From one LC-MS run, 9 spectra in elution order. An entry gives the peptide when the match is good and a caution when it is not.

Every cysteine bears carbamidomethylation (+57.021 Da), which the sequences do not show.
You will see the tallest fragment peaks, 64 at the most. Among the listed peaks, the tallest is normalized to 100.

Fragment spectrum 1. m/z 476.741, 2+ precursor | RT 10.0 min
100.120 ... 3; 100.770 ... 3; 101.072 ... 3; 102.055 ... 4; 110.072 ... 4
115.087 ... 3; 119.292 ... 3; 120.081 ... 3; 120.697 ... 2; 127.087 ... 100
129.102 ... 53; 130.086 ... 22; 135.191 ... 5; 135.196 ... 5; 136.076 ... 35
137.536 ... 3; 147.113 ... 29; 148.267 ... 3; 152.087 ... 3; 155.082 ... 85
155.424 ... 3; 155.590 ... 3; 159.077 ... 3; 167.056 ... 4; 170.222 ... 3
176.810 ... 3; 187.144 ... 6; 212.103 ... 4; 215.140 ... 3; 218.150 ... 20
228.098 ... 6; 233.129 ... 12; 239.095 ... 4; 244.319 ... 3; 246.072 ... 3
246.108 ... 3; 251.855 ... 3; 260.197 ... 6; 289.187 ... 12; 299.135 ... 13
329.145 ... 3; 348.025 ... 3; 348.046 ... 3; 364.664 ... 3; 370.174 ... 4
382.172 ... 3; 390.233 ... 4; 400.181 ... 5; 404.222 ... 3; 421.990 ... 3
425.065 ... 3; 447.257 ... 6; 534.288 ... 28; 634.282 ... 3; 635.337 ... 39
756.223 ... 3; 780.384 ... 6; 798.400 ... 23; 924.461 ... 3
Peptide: GPYTSGTAAK - very strong
Calculated mass: 951.4662 Da; Matched intensity: 74%; Neutral mass: 951.467 Da
Fragment annotation: 127.087 a2; 129.102 y1-H2O; 130.086 y1-NH3; 136.076 Y immonium; 147.113 y1; 155.082 b2; 159.077 int GT; 218.150 y2; 228.098 int TSG-H2O; 246.108 int TSG; 289.187 y3; 390.233 y4; 447.257 y5; 534.288 y6; 635.337 y7; 780.384 y8-H2O; 798.400 y8

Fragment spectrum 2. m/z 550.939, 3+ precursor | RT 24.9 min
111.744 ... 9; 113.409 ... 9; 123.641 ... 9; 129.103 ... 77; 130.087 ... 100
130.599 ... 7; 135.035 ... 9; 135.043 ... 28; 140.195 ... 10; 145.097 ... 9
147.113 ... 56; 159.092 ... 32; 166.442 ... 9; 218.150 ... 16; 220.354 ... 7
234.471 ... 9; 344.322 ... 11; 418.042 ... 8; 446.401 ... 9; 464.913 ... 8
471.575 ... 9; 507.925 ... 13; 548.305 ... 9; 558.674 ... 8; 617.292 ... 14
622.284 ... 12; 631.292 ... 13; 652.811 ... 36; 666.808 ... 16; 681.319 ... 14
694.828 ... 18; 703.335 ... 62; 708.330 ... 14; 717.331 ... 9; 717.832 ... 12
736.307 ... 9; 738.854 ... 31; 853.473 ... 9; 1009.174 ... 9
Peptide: EERCSRVWGTATAK - strong
Calculated mass: 1649.7944 Da; Matched intensity: 52%; Neutral mass: 1649.795 Da
Fragment annotation: 129.103 y1-H2O; 130.087 y1-NH3; 147.113 y1; 159.092 W immonium; 218.150 y2; 464.913 y12+++; 507.925 y13+++; 548.305 y6; 622.284 b10-H2O++; 631.292 b10++; 666.808 b11++; 708.330 b12-H2O++; 717.331 b12++; 717.832 b12++ M+1

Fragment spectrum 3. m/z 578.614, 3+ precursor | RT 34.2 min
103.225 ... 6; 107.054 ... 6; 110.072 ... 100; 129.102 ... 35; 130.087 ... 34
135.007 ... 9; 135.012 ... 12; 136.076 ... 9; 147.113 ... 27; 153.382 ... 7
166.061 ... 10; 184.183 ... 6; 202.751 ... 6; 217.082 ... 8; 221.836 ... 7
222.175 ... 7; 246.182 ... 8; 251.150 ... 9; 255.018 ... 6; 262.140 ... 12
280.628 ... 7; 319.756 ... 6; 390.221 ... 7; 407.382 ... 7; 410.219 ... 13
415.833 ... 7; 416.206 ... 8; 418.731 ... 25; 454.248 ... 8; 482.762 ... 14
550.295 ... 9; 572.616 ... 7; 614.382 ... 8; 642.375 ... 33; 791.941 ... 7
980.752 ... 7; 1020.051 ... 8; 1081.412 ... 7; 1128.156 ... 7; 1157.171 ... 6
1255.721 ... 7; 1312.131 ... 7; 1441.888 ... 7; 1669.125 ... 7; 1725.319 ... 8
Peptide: QMRIIHGAGYSEEDK - very strong
Calculated mass: 1732.8203 Da; Matched intensity: 64%; Neutral mass: 1732.820 Da
Fragment annotation: 110.072 H immonium; 129.102 y1-H2O; 130.087 y1-NH3; 136.076 Y immonium; 147.113 y1; 217.082 int SE; 251.150 int IH; 262.140 y2; 390.221 b6++; 410.219 b7-NH3++; 416.206 b3; 418.731 b7++; 454.248 b8++; 482.762 b9++; 572.616 parent-H2O+++; 614.382 a5; 642.375 b5

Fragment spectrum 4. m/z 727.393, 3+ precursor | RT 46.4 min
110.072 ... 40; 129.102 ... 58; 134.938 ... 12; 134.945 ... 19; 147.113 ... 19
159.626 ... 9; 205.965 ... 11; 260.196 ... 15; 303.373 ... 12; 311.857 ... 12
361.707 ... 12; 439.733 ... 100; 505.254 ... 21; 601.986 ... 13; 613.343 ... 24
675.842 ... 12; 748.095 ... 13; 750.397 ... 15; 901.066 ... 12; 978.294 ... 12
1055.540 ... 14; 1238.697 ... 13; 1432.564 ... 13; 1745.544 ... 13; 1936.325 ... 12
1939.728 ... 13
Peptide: RTVQQHQMVNQALKEEIK - strong
Calculated mass: 2179.1532 Da; Matched intensity: 59%; Neutral mass: 2179.157 Da
Fragment annotation: 110.072 H immonium; 129.102 y1-H2O; 147.113 y1; 260.196 y2; 439.733 b7++; 505.254 b8++; 613.343 b5; 675.842 b11++; 750.397 b6

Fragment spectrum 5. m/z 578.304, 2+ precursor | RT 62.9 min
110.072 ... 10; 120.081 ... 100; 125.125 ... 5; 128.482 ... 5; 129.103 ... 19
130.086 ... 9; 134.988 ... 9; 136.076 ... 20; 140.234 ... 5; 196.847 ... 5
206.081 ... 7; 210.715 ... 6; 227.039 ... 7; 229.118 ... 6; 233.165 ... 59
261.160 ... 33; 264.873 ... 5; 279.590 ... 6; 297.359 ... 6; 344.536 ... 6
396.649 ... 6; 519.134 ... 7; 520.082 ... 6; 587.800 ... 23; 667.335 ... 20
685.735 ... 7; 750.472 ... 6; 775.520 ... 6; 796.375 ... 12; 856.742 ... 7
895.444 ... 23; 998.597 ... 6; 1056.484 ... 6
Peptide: FLVECFRGK - strong
Calculated mass: 1154.5907 Da; Matched intensity: 61%; Neutral mass: 1154.593 Da
Fragment annotation: 120.081 F immonium; 129.103 y1-H2O; 130.086 y1-NH3; 229.118 int VE; 233.165 a2; 261.160 b2; 667.335 y5; 796.375 b6; 895.444 y7

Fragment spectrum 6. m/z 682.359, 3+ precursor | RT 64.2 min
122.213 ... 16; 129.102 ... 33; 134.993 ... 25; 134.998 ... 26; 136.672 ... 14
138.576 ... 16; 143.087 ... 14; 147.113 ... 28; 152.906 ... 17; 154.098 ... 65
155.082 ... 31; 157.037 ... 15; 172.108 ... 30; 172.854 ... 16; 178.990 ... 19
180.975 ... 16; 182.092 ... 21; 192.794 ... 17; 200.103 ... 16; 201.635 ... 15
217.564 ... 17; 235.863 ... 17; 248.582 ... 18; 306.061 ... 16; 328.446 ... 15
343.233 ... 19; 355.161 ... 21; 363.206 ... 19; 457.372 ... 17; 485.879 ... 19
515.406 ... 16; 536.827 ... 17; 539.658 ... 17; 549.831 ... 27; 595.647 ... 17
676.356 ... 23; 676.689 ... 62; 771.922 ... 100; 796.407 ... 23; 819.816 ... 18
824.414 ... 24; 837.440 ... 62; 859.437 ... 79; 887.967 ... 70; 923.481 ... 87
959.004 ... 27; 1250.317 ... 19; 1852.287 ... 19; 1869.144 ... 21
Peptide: QAATMSEVEWRGRTVPVK - strong
Calculated mass: 2044.0524 Da; Matched intensity: 46%; Neutral mass: 2044.055 Da
Fragment annotation: 129.102 y1-H2O; 147.113 y1; 172.108 a2; 182.092 b2-H2O; 200.103 b2; 343.233 y3; 355.161 b4-NH3; 549.831 y9++; 676.356 parent-H2O+++; 676.689 parent-NH3+++; 771.922 y13++; 837.440 y14++; 887.967 y15++; 923.481 y16++; 959.004 y17++

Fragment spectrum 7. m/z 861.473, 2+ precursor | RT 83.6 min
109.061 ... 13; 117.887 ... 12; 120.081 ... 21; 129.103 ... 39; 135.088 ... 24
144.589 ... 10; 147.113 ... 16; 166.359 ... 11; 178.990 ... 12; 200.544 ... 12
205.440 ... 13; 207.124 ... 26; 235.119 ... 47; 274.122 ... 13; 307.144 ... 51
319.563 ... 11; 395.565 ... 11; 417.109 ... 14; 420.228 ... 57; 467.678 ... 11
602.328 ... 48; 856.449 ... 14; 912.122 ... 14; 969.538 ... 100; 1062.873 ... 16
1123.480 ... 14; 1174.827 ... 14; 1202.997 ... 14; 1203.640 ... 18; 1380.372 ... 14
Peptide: ESLADRALLPHVLCK - strong
Calculated mass: 1720.9294 Da; Matched intensity: 62%; Neutral mass: 1720.931 Da
Fragment annotation: 129.103 y1-H2O; 147.113 y1; 207.124 int PH-CO; 235.119 int PH; 274.122 int LC; 307.144 y2; 420.228 y3; 602.328 b11++; 856.449 b8; 969.538 b9; 1203.640 b11

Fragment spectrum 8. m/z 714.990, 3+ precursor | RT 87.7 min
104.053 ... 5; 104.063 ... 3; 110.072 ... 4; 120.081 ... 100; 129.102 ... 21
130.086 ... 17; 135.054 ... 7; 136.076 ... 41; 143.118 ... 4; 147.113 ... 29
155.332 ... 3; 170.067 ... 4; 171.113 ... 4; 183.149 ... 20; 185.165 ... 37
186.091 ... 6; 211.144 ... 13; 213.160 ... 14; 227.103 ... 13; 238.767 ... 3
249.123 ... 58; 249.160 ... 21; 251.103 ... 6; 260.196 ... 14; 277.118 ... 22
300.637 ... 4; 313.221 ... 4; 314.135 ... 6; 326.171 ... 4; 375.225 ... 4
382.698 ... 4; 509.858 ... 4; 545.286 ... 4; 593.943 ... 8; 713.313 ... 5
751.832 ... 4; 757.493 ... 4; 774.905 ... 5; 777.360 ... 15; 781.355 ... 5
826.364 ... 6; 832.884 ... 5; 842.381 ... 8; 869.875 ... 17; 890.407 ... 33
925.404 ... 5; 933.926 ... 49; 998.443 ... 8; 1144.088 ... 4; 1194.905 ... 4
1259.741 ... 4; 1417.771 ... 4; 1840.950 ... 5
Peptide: FESPEVAERACRMMNGMK - strong
Calculated mass: 2141.9479 Da; Matched intensity: 58%; Neutral mass: 2141.948 Da
Fragment annotation: 104.053 M immonium; 120.081 F immonium; 129.102 y1-H2O; 130.086 y1-NH3; 143.118 int VA-CO; 147.113 y1; 171.113 int VA; 227.103 int PE; 249.123 a2; 277.118 b2; 314.135 int ESP; 326.171 int PEV; 593.943 y15+++; 777.360 y13++; 832.884 y14-H2O++; 890.407 y15++; 925.404 y16-NH3++; 933.926 y16++; 998.443 y17++

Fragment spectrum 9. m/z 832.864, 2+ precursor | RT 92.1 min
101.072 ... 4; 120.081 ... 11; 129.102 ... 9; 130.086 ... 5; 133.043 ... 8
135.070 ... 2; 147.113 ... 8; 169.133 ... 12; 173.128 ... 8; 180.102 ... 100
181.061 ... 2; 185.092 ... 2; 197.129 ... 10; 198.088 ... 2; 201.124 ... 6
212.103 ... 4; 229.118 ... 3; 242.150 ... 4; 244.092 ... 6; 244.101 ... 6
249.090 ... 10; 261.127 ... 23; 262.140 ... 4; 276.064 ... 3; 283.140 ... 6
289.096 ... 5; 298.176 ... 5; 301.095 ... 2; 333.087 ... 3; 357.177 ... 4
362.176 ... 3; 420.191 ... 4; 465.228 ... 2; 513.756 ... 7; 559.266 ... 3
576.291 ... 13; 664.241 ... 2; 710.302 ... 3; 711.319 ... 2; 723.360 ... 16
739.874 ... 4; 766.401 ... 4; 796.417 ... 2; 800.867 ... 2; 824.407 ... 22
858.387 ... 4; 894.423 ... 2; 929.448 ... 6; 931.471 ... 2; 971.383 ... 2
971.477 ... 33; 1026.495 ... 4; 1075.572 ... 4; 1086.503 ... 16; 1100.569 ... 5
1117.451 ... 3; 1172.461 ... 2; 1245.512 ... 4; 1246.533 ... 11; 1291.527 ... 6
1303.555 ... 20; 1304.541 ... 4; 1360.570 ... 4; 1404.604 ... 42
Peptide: LM[+15.9949]TGCDFTFRCQI - weak / IM[+15.9949]TGCDFTFRCQI - weak
The sequence fits with Ile and with Leu.
Neutral mass: 1663.713 Da
Fragment annotation (first sequence): 101.072 Q immonium; 120.081 F immonium; 133.043 C(cam) immonium; 197.129 b2-CH4SO; 242.150 y2-H2O; 249.090 int M[+15.9949]T; 261.127 b2; 276.064 int CD; 289.096 int CQ; 298.176 b3-CH4SO; 333.087 int GCD; 362.176 b3; 420.191 y3; 559.266 y4-NH3; 576.291 y4; 723.360 y5; 800.867 parent-CH4SO++; 824.407 y6; 971.477 y7; 1086.503 y8; 1246.533 y9; 1303.555 y10; 1404.604 y11

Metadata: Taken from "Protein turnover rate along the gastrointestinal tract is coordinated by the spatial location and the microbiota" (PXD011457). organism=Mus musculus. The sample: fraction: SAX fraction pH 11. Peptides were generated by digestion with trypsin. The spectra were recorded with HCD fragmentation.